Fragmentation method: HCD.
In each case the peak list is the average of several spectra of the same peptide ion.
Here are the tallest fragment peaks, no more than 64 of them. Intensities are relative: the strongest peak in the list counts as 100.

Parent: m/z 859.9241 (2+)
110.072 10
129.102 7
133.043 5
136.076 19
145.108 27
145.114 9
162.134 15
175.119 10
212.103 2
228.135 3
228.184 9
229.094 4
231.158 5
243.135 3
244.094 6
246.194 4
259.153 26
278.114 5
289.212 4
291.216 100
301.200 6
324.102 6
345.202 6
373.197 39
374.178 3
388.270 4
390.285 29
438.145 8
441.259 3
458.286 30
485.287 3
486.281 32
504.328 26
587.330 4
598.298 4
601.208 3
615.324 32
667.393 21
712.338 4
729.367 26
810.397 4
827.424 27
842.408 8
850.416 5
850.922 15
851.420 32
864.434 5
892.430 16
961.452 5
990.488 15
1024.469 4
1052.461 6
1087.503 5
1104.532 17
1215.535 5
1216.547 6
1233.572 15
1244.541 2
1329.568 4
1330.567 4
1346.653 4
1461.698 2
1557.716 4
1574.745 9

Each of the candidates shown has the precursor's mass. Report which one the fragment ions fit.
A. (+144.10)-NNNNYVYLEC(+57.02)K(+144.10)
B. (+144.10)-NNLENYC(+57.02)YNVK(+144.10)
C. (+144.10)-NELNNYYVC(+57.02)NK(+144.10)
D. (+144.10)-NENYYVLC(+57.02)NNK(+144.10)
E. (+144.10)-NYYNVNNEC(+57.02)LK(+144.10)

It is B, (+144.10)-NNLENYC(+57.02)YNVK(+144.10).

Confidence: almost certain, 99%
Explained peaks:
133.043 imm(C(cam))
136.076 imm(Y)
145.108 intact tag
228.135 internal NL
231.158 a1
243.135 internal LE
244.094 internal EN
259.153 b1
278.114 internal NY
291.216 y1
324.102 internal YC(+57.02)
345.202 a2
373.197 b2
390.285 y2
438.145 internal NYC(+57.02)
458.286 a3
486.281 b3
504.328 y3
587.330 a4
598.298 b4-NH3
601.208 internal NYC(+57.02)Y
615.324 b4
667.393 y4
712.338 b5-NH3
729.367 b5
810.397 y5-NH3
827.424 y5
850.922 p-H2O(2+)
851.420 p-NH3(2+)
864.434 a6
892.430 b6
990.488 y6
1024.469 a7
1052.461 b7
1087.503 y7-NH3
1104.532 y7
1215.535 b8
1216.547 y8-NH3
1233.572 y8
1329.568 b9
1330.567 b9 13C
1346.653 y9